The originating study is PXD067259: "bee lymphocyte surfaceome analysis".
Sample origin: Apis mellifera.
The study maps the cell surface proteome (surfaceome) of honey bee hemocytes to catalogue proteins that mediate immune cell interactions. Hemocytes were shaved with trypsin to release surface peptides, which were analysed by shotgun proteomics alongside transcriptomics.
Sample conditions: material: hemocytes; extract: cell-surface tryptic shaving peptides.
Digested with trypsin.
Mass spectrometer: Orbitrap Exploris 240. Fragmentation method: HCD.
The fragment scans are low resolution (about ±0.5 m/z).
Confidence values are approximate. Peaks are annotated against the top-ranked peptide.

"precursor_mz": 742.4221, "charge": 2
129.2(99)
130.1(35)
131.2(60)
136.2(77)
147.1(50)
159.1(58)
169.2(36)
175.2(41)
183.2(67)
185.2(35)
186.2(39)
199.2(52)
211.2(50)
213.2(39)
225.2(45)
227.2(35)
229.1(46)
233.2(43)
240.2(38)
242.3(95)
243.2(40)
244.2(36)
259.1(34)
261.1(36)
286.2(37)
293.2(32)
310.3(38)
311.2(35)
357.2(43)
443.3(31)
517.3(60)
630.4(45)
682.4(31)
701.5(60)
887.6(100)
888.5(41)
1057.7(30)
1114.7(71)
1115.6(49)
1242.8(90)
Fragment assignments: 159.1 -> imm. W, 175.2 -> y1, 225.2 -> b2-NH3, 242.3 -> b2, 517.3 -> y5, 630.4 -> y6, 701.5 -> y7, 887.6 -> y8, 888.5 -> y8 isotope, 1057.7 -> y10, 1114.7 -> y11, 1115.6 -> y11 isotope, 1242.8 -> y12
Suggested sequence: IQQGGIWAIGLATR (99%)
Formula: C67H110N20O18; Error: -0.7 ppm; Share of listed intensity explained: 40%; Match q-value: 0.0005; Protein match: SPRY domain-containing protein 7 (409600, A0A7M7R3T0); Organism: Apis mellifera; Order not fixed by the main ion series: I1-Q2, G5-I6, G10-T13